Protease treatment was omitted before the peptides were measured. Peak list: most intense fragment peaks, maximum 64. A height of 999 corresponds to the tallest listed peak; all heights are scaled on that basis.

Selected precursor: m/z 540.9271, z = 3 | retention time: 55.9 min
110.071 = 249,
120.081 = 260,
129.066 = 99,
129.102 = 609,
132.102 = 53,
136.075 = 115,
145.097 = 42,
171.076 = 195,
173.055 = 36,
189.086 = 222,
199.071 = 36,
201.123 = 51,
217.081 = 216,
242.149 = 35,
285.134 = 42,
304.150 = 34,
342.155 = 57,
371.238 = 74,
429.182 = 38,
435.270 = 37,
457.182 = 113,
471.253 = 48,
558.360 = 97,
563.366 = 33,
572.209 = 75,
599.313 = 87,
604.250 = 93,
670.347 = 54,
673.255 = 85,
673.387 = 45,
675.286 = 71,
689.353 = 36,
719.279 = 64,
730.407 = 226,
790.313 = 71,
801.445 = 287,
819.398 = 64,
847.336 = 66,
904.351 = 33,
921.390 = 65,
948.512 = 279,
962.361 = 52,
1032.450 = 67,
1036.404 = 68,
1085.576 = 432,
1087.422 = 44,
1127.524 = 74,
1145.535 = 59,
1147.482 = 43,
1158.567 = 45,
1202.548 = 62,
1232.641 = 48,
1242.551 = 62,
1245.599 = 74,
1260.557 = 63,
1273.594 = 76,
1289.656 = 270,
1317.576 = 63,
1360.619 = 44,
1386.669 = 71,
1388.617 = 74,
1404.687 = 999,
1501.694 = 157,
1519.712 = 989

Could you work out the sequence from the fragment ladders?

A neutral mass of 1619.759 Da follows from the precursor at m/z 540.9271 with charge 3+.

y fragments, read from the C-terminus, starting with one water and one proton (19.018):
y1 132.102: +113.084 = L/I
y ion 558.360: +426.258 = a stretch that the mass alone does not identify
y ion 673.387: +115.027 = D
y ion 730.407: +57.020 = G
y ion 801.445: +71.038 = A
y ion 948.512: +147.067 = F
y ion 1085.576: +137.064 = H
y ion 1232.641: +147.065 = F
y ion 1289.656: +57.015 = G
y ion 1404.687: +115.031 = D
y ion 1519.712: +115.025 = D
From the final y ion to the full peptide (MH+): 101.05 = T

Take a proton (1.007) as the start and read the b series from the N-terminus:
b2 217.081: +216.074 = possibly C + L/I, or D + T, or E + S
b ion 673.255: +456.174 = a stretch that the mass alone does not identify

Putting the steps together: TDDGFHFAGD<426.258>L. This is not a full sequence. Each L may be isoleucine.

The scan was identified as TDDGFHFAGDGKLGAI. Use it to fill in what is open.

GKLGA accounts for the 426.258 gap (calc. 426.259).
Calculated mass 1619.758 Da; observed 1619.759 Da.

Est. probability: 0.99
Fragment ions:
mz,ion
110.071,imm. H
120.081,imm. F
129.066,internal AG
132.102,y1
173.055,internal DG
189.086,a2
199.071,b2-H2O
217.081,b2
242.149,y3-H2O
285.134,internal FH
342.155,internal GFH
457.182,internal DGFH
558.360,y6
673.255,b6
673.387,y7
730.407,y8
801.445,y9
948.512,y10
1085.576,y11
1232.641,y12
1289.656,y13
1386.669,y14-H2O
1404.687,y14
1501.694,y15-H2O
1519.712,y15